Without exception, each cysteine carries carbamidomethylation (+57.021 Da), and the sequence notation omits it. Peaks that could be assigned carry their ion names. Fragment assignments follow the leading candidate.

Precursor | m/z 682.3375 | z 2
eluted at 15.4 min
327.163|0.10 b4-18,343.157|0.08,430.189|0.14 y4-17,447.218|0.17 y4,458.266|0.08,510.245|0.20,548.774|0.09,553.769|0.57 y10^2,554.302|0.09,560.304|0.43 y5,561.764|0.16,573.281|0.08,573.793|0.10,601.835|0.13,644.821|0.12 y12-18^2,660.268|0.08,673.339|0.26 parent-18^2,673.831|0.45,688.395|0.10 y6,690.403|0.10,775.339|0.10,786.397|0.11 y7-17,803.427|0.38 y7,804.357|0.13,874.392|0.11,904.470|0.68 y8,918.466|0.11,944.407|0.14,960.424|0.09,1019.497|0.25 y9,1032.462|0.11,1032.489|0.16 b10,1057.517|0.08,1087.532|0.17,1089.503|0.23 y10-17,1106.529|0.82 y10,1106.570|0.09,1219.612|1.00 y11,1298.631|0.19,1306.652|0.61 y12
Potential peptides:
1. GSLSDTDKLDNAK (very high)
Molecular formula: C55H94N16O24; Mass error: -1.6 ppm; Intensity explained: 67%; Bonds covered: 10 of 12; Neutral mass: 1362.660 Da; Order not fixed by the main ion series: N11-K13

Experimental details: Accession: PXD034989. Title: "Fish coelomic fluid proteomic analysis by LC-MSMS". Cleaved with trypsin. Which instrument? timsTOF Pro.